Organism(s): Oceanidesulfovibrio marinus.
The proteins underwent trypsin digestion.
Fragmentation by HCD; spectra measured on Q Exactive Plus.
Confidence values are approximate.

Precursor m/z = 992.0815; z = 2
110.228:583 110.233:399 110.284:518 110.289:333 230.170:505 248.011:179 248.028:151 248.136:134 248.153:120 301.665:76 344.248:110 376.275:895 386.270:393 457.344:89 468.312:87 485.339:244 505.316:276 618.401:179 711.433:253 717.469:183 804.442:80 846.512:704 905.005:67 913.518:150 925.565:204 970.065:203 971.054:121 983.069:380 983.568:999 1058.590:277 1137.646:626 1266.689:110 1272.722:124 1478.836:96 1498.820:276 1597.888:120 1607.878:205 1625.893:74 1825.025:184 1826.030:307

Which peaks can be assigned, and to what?
983.57  prec-NH3++
376.28  y1
846.51  y5
1137.65  b8
230.17  cleaved tag
386.27  b1
983.07  prec-H2O++
1058.59  y7
1498.82  y11
505.32  y2
711.43  b4
485.34  b2
1607.88  b12
925.57  b6
717.47  y4
618.40  y3
1272.72  y9
1597.89  y12
1266.69  b9
1478.84  b11
457.34  a2
468.31  b2-NH3
804.44  b12++

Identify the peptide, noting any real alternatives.
(+229.16)-RVPETLPDEVLEK(+229.16)
Match probability: 99%
Not ruled out: -

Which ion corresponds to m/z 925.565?
mz=925.565; ion=b6; description=the first 6 residues (RVPETL), charge 1+